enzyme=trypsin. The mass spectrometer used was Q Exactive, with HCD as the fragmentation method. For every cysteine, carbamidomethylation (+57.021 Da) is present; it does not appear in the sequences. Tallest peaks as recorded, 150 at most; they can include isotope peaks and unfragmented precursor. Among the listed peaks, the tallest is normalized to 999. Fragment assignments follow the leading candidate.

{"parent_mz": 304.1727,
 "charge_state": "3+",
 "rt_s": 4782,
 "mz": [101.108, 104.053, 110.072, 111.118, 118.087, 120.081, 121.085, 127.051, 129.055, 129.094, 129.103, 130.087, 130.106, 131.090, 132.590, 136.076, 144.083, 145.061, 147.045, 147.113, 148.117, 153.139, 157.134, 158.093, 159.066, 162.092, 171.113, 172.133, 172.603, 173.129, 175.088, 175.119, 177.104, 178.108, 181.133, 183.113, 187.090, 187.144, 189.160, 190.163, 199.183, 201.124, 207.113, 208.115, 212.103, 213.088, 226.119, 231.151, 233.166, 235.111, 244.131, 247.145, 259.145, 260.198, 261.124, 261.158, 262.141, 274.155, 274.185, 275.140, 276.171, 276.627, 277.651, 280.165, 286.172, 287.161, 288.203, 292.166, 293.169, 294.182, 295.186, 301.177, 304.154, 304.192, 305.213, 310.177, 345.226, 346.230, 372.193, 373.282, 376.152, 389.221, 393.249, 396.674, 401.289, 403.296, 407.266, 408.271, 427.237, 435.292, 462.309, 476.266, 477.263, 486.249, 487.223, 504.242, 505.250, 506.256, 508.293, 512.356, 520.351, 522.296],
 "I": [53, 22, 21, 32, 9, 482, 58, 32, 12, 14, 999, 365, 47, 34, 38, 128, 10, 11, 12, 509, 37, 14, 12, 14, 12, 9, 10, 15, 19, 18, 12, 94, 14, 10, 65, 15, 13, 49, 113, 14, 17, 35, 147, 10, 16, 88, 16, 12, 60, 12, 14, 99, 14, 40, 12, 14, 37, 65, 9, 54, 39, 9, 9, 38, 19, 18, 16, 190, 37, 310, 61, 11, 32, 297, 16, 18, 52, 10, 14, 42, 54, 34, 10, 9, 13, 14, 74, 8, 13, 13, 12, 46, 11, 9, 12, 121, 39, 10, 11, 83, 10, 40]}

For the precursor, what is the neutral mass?
Taking the proton mass 1.00728 off the m/z and then multiplying by 3 gives 909.496 Da.

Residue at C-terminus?
Lysine [K].

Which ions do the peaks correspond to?
147.11 is y1 +K, 294.18 is y2 +F, 407.27 is y3 +L, 522.30 is y4 +D, 310.18 is y5 2+ +P, 292.17 is b2 +KY, 389.22 is b3 +P, 504.24 is b4 +D, 129.10 is y1-H2O, 130.09 is y1-NH3, 276.17 is y2-H2O, 274.16 is b2-H2O, 275.14 is b2-NH3, 372.19 is b3-NH3, 487.22 is b4-NH3, 101.11 is a1, 213.09 is int(PD), 261.12 is int(YP), 376.15 is int(YPD), 120.08 is Imm-F, 136.08 is Imm-Y, 121.09 is Imm-F iso1, 130.11 is y1-H2O iso1, 131.09 is y1-NH3 iso1, 148.12 is y1 iso1, 293.17 is b2 iso1, 295.19 is y2 iso1, 408.27 is y3 iso1

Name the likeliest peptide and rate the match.
KYPDLFK
Conf.: very likely, 95%